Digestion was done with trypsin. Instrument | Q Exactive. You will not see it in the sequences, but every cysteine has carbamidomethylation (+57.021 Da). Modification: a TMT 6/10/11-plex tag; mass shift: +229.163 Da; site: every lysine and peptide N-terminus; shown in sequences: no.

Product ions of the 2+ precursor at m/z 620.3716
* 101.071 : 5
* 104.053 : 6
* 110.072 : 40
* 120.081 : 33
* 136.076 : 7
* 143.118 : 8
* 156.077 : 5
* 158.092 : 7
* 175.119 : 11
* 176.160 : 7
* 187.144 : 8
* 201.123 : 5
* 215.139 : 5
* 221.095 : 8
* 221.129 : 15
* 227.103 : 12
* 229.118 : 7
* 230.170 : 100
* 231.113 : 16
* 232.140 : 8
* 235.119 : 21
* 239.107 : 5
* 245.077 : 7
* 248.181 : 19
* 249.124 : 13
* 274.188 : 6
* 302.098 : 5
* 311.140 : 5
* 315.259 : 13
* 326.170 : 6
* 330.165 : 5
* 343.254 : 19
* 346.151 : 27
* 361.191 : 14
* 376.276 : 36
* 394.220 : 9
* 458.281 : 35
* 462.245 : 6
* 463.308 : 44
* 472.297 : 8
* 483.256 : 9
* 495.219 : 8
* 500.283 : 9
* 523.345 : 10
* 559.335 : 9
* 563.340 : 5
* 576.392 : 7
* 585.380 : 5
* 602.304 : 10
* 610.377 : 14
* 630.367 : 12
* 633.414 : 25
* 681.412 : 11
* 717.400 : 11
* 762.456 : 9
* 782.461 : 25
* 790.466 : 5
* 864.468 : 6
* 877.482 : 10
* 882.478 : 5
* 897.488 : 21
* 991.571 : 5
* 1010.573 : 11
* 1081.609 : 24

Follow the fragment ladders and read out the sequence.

At charge 2+, a precursor m/z of 620.3716 gives a neutral mass of 1238.729 Da.

y ladder (C-terminus first), start = water + proton (19.018):
y1 376.276: +357.258 = K(+229.16)
y2 523.345: +147.069 = F
y3 610.377: +87.032 = S
y4 681.412: +71.035 = A
y5 782.461: +101.049 = T
y6 897.488: +115.027 = D
How far from the last y ion to MH+? 342.25 = L/I with the terminal +229.16

Take a proton (1.007) as the start and read the b series from the N-terminus:
b1 343.254: +342.247 = L/I with the terminal +229.16
b2 458.281: +115.027 = D
b3 559.335: +101.054 = T
b4 630.367: +71.032 = A
b5 717.400: +87.033 = S
b6 864.468: +147.068 = F
Interval from the last b ion to the full peptide (MH+ less H2O): 357.26 = K(+229.16)

It matches IDTASFK, which is 1238.728 Da by calculation. The mass differences alone cannot distinguish L from I.

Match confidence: 99%
Assigned peaks: 120.08 imm. F | 230.17 cleaved tag | 315.26 a1 | 343.25 b1 | 376.28 y1 | 458.28 b2 | 523.35 y2 | 559.34 b3 | 610.38 y3 | 630.37 b4 | 681.41 y4 | 717.40 b5 | 782.46 y5 | 864.47 b6 | 897.49 y6